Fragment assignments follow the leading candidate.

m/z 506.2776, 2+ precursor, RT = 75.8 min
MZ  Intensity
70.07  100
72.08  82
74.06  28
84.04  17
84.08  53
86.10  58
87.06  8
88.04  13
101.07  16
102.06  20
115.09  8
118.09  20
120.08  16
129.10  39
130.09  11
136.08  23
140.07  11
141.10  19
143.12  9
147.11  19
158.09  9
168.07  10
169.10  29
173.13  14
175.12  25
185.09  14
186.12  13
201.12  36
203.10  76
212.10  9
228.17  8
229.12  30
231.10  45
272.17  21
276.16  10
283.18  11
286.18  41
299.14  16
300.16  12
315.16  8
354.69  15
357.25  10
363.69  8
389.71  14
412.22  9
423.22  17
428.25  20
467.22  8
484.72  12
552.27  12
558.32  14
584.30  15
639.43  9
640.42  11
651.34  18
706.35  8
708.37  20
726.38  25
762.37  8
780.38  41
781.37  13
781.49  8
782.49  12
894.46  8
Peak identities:
118.09  y1
286.18  y3
584.30  y6
186.12  b1
315.16  b2
428.25  b3
726.38  b6
363.69  b6 2+
412.22  b7 2+
894.46  b8
708.37  b6-H2O
354.69  b6-H2O 2+
299.14  internal-PNS
467.22  internal-PNSPA
70.07  Imm-P
72.08  Imm-V
84.04  Imm-E-H2O
84.08  Imm-K-NH3
86.10  Imm-L/I
87.06  Imm-N
102.06  Imm-E
Candidate sequences:
* (+57.02)-KELPNSPAV, probability 0.55
* K(+57.02)ELPNSPAV, probability 0.30
* KE(+57.02)LPNSPAV, probability 0.05
The doubt is over which residue is modified.
Observed mass: 1010.541 Da

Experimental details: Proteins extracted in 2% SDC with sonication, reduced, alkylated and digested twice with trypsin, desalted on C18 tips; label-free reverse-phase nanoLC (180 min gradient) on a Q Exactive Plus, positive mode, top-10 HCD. Proteolysis: trypsin. Fragmented by HCD.